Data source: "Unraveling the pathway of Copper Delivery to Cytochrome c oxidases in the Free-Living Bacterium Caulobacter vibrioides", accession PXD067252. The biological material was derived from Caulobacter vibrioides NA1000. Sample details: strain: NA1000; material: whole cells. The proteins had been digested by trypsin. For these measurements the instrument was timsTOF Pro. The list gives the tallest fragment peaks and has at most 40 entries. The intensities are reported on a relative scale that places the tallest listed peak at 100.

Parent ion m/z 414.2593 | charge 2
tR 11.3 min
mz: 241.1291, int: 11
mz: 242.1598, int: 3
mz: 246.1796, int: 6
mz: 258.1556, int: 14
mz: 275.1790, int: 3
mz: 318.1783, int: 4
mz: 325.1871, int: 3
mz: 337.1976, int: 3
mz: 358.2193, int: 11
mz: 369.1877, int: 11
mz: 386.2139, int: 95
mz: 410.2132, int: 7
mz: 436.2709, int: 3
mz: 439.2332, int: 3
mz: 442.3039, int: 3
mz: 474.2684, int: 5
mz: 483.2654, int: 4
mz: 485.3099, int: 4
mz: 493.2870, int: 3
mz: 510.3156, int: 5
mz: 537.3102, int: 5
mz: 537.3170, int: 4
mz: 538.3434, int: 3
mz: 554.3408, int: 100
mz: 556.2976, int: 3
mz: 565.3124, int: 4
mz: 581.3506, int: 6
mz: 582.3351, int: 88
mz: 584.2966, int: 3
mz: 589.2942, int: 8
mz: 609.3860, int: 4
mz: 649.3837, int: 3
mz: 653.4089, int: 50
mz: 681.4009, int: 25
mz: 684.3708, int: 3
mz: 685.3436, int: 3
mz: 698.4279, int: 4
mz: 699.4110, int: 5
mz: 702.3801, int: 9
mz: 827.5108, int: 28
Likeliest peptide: TRQPVVK, probability 98%
Monoisotopic mass: 826.5025 Da
Bond coverage: 5 of 6
Measured neutral mass: 826.504 Da
Assignments: 554.34 -> a5 | 386.21 -> b3 | 582.34 -> b5 | 653.41 -> a6 | 827.51 -> precursor | 681.40 -> b6 | 258.16 -> b2 | 241.13 -> b2-NH3 | 358.22 -> a3 | 369.19 -> b3-NH3 | 246.18 -> y2 | 565.31 -> b5-NH3 | 483.27 -> b4 | 442.30 -> y4 | 325.19 -> internal-QPV